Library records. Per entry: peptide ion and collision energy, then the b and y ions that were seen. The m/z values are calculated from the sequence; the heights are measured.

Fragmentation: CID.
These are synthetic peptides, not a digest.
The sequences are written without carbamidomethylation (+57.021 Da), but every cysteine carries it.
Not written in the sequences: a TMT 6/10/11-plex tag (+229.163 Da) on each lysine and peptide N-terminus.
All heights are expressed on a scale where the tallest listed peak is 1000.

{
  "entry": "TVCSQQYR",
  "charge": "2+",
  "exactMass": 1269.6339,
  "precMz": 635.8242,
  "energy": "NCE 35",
  "mz_array": [331.218, 338.182, 430.286, 466.241, 590.317, 594.299, 677.349, 681.331, 805.408, 841.362, 933.466, 940.431, 1096.529],
  "intensity_array": [357, 71, 357, 71, 1000, 143, 286, 214, 428, 571, 1000, 714, 428],
  "ann": ["b1", "y2", "b2", "y3", "b3", "y4", "b4", "y5", "b5", "y6", "b6", "y7", "b7"]
}

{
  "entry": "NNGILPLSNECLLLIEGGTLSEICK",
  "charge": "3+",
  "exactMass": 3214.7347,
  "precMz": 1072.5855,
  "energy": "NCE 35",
  "mz_array": [376.276, 458.256, 489.778, 515.278, 536.306, 540.302, 597.323, 628.362, 649.390, 661.845, 718.387, 741.446, 774.929, 778.433, 831.471, 838.498, 865.465, 951.582, 968.028, 978.549, 1032.550, 1038.615, 1079.597, 1133.087, 1136.618, 1152.657, 1189.629, 1193.640, 1238.155, 1281.700, 1294.698, 1322.682, 1379.750, 1435.766, 1436.772, 1441.731, 1548.850, 1554.815, 1667.899, 1780.983, 1894.067],
  "intensity_array": [280, 100, 20, 40, 520, 20, 20, 280, 460, 20, 60, 660, 40, 560, 40, 40, 1000, 140, 40, 160, 120, 140, 60, 20, 180, 40, 40, 260, 60, 80, 40, 220, 100, 100, 280, 60, 40, 80, 120, 100, 100],
  "ann": ["y1", "b2", "y6^2", "b3", "y2", "y7^2", "y9^2", "b4", "y3", "y10^2", "y11^2", "b5", "y12^2", "y4", "y13^2", "b6", "y5", "b7", "y15^2", "y6", "y16^2", "b8", "y7", "y18^2", "y8", "b9", "y19^2", "y9", "y20^2", "b10", "y21^2", "y10", "y23^2", "y11", "y24^2", "b11", "y12", "b12", "b13", "b14", "b15"]
}

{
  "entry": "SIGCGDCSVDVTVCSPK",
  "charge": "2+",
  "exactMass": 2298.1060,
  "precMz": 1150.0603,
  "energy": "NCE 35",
  "mz_array": [376.276, 430.286, 473.328, 487.308, 560.361, 617.339, 647.338, 660.855, 704.360, 720.391, 819.387, 906.910, 920.507, 979.417, 991.963, 1019.576, 1066.449, 1134.603, 1165.518, 1233.671, 1280.545, 1320.703, 1379.613, 1480.661, 1579.729, 1652.782, 1739.760, 1812.813, 1826.792, 1869.834, 1923.845, 1982.918],
  "intensity_array": [70, 80, 550, 60, 140, 10, 20, 20, 50, 490, 940, 10, 430, 80, 30, 700, 210, 480, 130, 20, 1000, 100, 410, 820, 230, 60, 180, 30, 160, 110, 20, 50],
  "ann": ["y1", "b2", "y2", "b3", "y3", "y9^2", "b4", "y10^2", "b5", "y4", "b6", "y14^2", "y6", "b7", "y16^2", "y7", "b8", "y8", "b9", "y9", "b10", "y10", "b11", "b12", "b13", "y13", "b14", "y14", "b15", "y15", "b16", "y16"]
}

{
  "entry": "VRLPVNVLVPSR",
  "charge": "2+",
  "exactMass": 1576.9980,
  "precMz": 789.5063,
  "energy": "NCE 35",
  "mz_array": [329.239, 359.204, 442.272, 454.798, 458.272, 485.340, 490.798, 504.332, 560.874, 571.356, 598.424, 610.408, 625.391, 658.934, 670.425, 695.477, 702.450, 908.588, 980.589, 1007.656, 1093.673, 1120.740, 1219.809, 1403.894],
  "intensity_array": [133, 333, 67, 133, 133, 400, 200, 333, 867, 200, 467, 600, 133, 67, 200, 133, 267, 333, 933, 133, 667, 200, 1000, 400],
  "ann": ["b1", "y3", "y8^2", "b6^2", "y4", "b2", "y9^2", "b7^2", "b8^2", "y5", "b3", "b9^2", "y11^2", "b10^2", "y6", "b4", "b11^2", "b6", "y9", "b7", "y10", "b8", "b9", "b11"]
}

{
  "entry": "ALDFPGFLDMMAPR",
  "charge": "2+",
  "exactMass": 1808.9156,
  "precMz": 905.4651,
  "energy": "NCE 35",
  "mz_array": [272.172, 301.207, 343.209, 414.291, 474.249, 529.318, 605.290, 676.387, 720.317, 773.440, 830.461, 833.401, 977.529, 980.469, 1037.491, 1090.613, 1134.543, 1205.640, 1281.612, 1336.681, 1396.639, 1467.721, 1509.723, 1538.758],
  "intensity_array": [10, 90, 10, 90, 20, 1000, 600, 250, 40, 20, 60, 30, 50, 20, 110, 30, 460, 380, 750, 30, 110, 40, 70, 50],
  "ann": ["y2", "b1", "y3", "b2", "y4", "b3", "y5", "b4", "y6", "b5", "b6", "y7", "b7", "y8", "y9", "b8", "y10", "b9", "y11", "b10", "y12", "b11", "y13", "b12"]
}

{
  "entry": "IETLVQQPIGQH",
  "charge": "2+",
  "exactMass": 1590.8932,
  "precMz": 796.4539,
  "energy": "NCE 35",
  "mz_array": [341.157, 343.254, 454.241, 472.297, 551.294, 560.809, 573.345, 679.352, 686.429, 785.497, 807.411, 906.479, 913.556, 1019.563, 1041.614, 1120.611, 1138.667, 1249.654, 1251.751, 1308.772, 1436.831],
  "intensity_array": [120, 50, 30, 90, 540, 10, 100, 110, 300, 270, 20, 80, 400, 50, 1000, 60, 20, 60, 240, 80, 280],
  "ann": ["y3", "b1", "y4", "b2", "y5", "y10^2", "b3", "y6", "b4", "b5", "y7", "y8", "b6", "y9", "b7", "y10", "b8", "y11", "b9", "b10", "b11"]
}